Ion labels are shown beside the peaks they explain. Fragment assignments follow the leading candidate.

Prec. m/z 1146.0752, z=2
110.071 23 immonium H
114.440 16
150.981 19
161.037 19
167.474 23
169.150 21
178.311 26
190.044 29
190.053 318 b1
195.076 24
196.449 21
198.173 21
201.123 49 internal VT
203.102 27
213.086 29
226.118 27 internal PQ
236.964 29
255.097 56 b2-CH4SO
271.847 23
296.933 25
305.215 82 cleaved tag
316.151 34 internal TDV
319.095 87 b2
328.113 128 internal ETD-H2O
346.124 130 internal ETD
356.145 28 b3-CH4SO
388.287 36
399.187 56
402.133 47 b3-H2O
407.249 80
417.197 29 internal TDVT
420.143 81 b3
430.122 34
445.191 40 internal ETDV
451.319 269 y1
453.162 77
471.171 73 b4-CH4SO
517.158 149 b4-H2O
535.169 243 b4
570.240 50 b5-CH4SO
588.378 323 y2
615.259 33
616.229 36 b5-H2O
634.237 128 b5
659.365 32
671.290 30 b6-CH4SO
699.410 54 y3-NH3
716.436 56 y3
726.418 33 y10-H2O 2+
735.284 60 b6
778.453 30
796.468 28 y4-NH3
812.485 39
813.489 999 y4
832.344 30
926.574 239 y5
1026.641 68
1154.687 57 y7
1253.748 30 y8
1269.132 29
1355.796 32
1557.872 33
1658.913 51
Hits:
1. (ac)-M(ox)ETDVTSDTVEVLPQHK(tmtpro) (confidence 99%)
Elemental formula: C91[13C]7H160N22[15N]2O36S
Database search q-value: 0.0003
Protein: Acyl-CoA dehydrogenase family member 11 (Acad11, Q80XL6)
Organism: Mus musculus
Measured neutral mass: 2290.136 Da

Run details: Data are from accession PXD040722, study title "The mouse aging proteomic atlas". Sample species: Mus musculus. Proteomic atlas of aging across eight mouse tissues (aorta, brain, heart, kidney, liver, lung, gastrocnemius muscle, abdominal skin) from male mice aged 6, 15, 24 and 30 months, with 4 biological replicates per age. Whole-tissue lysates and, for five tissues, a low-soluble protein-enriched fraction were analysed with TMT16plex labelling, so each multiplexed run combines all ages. Experimental condition: strain: C57BL/6J; genotype: wild type; mixed in run: ages 6, 15, 24 and 30 months. Digestion was done with trypsin. Source instrument: Orbitrap Fusion Lumos.